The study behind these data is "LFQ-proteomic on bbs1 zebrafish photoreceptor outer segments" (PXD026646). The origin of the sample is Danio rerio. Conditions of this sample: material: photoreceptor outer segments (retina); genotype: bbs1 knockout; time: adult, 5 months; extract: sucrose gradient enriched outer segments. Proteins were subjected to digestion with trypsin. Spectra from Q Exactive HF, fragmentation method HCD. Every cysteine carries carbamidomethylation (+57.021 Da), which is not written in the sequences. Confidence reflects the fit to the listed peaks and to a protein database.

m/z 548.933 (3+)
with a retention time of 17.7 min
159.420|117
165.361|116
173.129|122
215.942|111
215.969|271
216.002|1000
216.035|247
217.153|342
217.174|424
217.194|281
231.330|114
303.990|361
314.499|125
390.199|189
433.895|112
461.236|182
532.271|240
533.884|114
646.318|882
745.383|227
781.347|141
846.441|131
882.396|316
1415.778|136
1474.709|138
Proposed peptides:
- DGQKPDGTTVNAANEK	90%
Calculated mass: 1643.7751 Da; Share of listed intensity explained: 36%; Backbone bonds with an ion: 6 of 15; Species: Danio rerio; Precursor neutral mass: 1643.777 Da; Residues the ladder does not order: D1-T8, N14-K16
Matched peaks: y3 at 390.199, y4 at 461.236, y5 at 532.271, y6 at 646.318, y7 at 745.383, y8 at 846.441, b8-H2O at 781.347, b9-H2O at 882.396